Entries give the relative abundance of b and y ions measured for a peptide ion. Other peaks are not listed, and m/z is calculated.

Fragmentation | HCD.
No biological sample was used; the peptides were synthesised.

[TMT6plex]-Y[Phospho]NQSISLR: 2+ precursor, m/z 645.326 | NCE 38
```text
175.119, 100 [y1]
288.203, 13 [y2]
375.235, 33 [y3]
473.200, 13 [b1]
488.319, 10 [y4]
575.351, 14 [y5]
587.243, 13 [b2]
703.410, 10 [y6]
715.301, 16 [b3]
802.333, 23 [b4]
817.453, 9 [y7]
915.417, 13 [b5]
1002.450, 9 [b6]
1115.534, 14 [b7]
```

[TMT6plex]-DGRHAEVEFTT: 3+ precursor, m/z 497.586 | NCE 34
```text
120.066, 25 [y1]
221.113, 5 [y2]
279.664, 1 [b3++]
345.197, 5 [b1]
348.193, 1 [b4++]
383.712, 2 [b5++]
448.233, 30 [b6++]
497.767, 17 [b7++]
558.320, 1 [b3]
562.288, 100 [b8++]
635.823, 25 [b9++]
686.346, 3 [b10++]
1123.569, 2 [b8]
```

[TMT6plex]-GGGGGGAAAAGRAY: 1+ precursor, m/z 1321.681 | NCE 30
```text
401.235, 10 [b3]
466.241, 15 [y4]
515.278, 18 [b5]
537.278, 13 [y5]
572.299, 20 [b6]
608.315, 15 [y6]
643.336, 51 [b7]
679.352, 19 [y7]
714.373, 89 [b8]
785.410, 100 [b9]
807.411, 16 [y9]
856.447, 97 [b10]
913.469, 23 [b11]
1069.570, 85 [b12]
1140.607, 47 [b13]
```

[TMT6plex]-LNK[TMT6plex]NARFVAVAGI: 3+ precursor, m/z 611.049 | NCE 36
```text
132.102, 52 [y1]
189.123, 82 [y2]
260.160, 18 [y3]
343.254, 8 [b1]
359.229, 2 [y4]
407.781, 4 [b3++]
457.297, 3 [b2]
464.803, 5 [b4++]
500.321, 4 [b5++]
578.372, 9 [b6++]
651.906, 6 [b7++]
701.440, 24 [b8++]
736.959, 100 [b9++]
744.946, 13 [y12++]
786.493, 82 [b10++]
822.011, 50 [b11++]
832.504, 1 [y8]
850.522, 38 [b12++]
```

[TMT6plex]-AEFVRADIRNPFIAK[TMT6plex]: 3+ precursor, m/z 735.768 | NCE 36
```text
301.207, 6 [b1]
376.276, 22 [y1]
402.763, 1 [y5++]
416.748, 1 [b5++]
430.250, 7 [b2]
447.313, 17 [y2]
509.780, 9 [b7++]
537.835, 2 [y7++]
560.397, 8 [y3]
566.322, 1 [b8++]
577.318, 5 [b3]
594.377, 100 [y8++]
644.372, 6 [b9++]
676.387, 4 [b4]
701.394, 6 [b10++]
707.465, 4 [y4]
804.518, 17 [y5]
832.488, 2 [b5]
879.996, 2 [b13++]
903.525, 1 [b6]
918.561, 6 [y6]
1018.552, 37 [b7]
```

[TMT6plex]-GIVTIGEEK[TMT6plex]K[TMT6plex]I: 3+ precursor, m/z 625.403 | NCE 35
```text
287.192, 44 [b1]
400.276, 75 [b2]
423.812, 62 [y3++]
488.334, 72 [y4++]
489.360, 31 [y2]
499.344, 59 [b3]
552.855, 14 [y5++]
581.366, 73 [y6++]
600.392, 60 [b4]
637.908, 33 [y7++]
688.432, 69 [y8++]
713.476, 34 [b5]
737.966, 100 [y9++]
770.497, 18 [b6]
794.508, 31 [y10++]
899.540, 24 [b7]
975.660, 17 [y4]
1028.583, 20 [b8]
1161.724, 22 [y6]
```

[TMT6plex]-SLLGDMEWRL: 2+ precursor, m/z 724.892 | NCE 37
```text
132.102, 1 [y1]
288.203, 9 [y2]
317.202, 41 [b1]
430.286, 36 [b2]
474.282, 70 [y3]
543.370, 27 [b3]
600.392, 8 [b4]
659.345, 23 [b9++]
715.419, 100 [b5]
734.365, 62 [y5]
846.459, 24 [b6]
849.392, 3 [y6]
906.414, 20 [y7]
975.502, 58 [b7]
1019.498, 18 [y8]
1132.582, 11 [y9]
1161.581, 6 [b8]
```

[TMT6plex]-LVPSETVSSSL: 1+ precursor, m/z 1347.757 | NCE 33
```text
343.254, 68 [b1]
442.323, 100 [b2]
539.375, 1 [b3]
626.407, 5 [b4]
755.450, 13 [b5]
856.498, 14 [b6]
906.441, 8 [y9]
955.566, 10 [b7]
1005.510, 2 [y10]
1042.598, 6 [b8]
1129.630, 3 [b9]
1216.662, 2 [b10]
```

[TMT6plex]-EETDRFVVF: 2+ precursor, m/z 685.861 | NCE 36
```text
166.086, 23 [y1]
265.155, 18 [y2]
359.213, 30 [b1]
430.719, 93 [b5++]
488.255, 35 [b2]
504.253, 38 [b6++]
553.788, 85 [b7++]
603.322, 74 [b8++]
667.393, 93 [y5]
704.330, 100 [b4]
782.420, 9 [y6]
860.431, 4 [b5]
883.467, 30 [y7]
1007.500, 5 [b6]
1012.510, 47 [y8]
1106.568, 12 [b7]
```

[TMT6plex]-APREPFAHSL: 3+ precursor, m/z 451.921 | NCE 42
```text
110.071, 100 [Imm-H]
132.102, 10 [y1]
219.134, 7 [y2]
277.684, 9 [b3++]
301.207, 16 [b1]
342.206, 11 [b4++]
356.193, 1 [y3]
390.732, 9 [b5++]
464.266, 28 [b6++]
499.785, 23 [b7++]
568.314, 1 [b8++]
927.525, 3 [b6]
998.562, 2 [b7]
```

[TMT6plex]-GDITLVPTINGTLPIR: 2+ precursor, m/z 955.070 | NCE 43
```text
175.119, 21 [y1]
287.192, 9 [b1]
385.256, 20 [y3]
402.219, 100 [b2]
498.340, 7 [y4]
515.303, 28 [b3]
616.350, 60 [b4]
656.409, 7 [y6]
729.434, 52 [b5]
770.452, 4 [y7]
828.503, 36 [b6]
883.536, 3 [y8]
984.584, 2 [y9]
1026.603, 2 [b8]
1081.636, 35 [y10]
1180.705, 9 [y11]
1293.789, 7 [y12]
1394.837, 7 [y13]
1507.921, 7 [y14]
```